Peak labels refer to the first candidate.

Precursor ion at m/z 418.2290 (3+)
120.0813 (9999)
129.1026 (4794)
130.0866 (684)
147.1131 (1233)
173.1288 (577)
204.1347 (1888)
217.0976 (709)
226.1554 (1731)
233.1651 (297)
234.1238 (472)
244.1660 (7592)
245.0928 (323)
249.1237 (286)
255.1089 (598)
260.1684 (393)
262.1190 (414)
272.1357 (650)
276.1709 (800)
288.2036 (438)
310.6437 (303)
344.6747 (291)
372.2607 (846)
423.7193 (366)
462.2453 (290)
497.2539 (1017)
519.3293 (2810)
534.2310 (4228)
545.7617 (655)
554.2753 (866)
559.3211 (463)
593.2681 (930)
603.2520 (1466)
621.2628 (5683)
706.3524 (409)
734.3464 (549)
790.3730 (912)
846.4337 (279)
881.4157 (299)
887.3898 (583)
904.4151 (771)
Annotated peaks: y1 +K at 147.1131, y2 +P at 244.1660, y3 +K at 372.2607, y4 +F at 519.3293, y4^2+ at 260.1684, b2 +DR at 272.1357, b4 +FD at 534.2310, b5 +S at 621.2628, b6 +I at 734.3464, b7 +F at 881.4157, y1-H2O at 129.1026, y1-NH3 at 130.0866, y2-H2O at 226.1554, b2-NH3 at 255.1089, b5-H2O at 603.2520, a5 at 593.2681, a6 at 706.3524, int. FK at 276.1709, imm(F) at 120.0813
Best hit: DRFDSIFKPK
Estimated confidence: very high
PTMs: none | Elemental formula: C58H89N15O16 | Calculated mass: 1251.6612 Da | Mass error: +3.2 ppm | Bond coverage: 7 of 9 | Protein match: Translationally-controlled tumor protein homolog (LOC116291963, A0A6P8HQX1) | Protein positions: 108-117 | Observed mass: 1251.665 Da | Order not fixed by the main ion series: D1-R2, F3-D4

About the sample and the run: organism=Actinia fragacea. Experimental condition: extract: SDT buffer protein extract, trypsin digest. Protease: trypsin. Fragmentation was carried out by HCD, with Q Exactive HF as the instrument.